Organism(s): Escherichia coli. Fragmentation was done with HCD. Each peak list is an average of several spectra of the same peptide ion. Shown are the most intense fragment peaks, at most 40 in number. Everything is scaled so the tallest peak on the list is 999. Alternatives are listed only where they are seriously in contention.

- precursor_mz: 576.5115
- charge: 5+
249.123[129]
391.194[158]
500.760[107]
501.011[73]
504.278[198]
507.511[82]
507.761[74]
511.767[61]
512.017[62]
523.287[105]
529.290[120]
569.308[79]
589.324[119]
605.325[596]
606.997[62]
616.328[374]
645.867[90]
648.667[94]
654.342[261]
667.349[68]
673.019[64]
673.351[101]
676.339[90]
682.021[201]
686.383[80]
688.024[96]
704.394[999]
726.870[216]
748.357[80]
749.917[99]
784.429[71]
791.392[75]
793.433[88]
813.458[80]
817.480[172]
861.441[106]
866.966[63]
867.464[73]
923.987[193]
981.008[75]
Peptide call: VRKQVSDGVAHIHASFNNTIVTITDR
Posterior probability: 99%
PTMs: none
Calculated monoisotopic mass: 2877.5209 Da
Cleavages seen: 13 of 25
Taxon: Escherichia coli
Residues whose order the peaks leave open: V1-D7, G8-H11, H13-A14, T24-R26
Annotated peaks: y3 391.194, y4 504.278, b15+++ 529.290, b11++ 589.324, y5 605.325, b17+++ 616.328, b12++ 645.867, b18+++ 654.342, y6-H2O 686.383, b19+++ 688.024, y6 704.394, b14++ 749.917, b15-H2O++ 784.429, b15++ 793.433, b7 813.458, y7 817.480, b16++ 866.966, b16++ isotope 867.464, b17++ 923.987, b18++ 981.008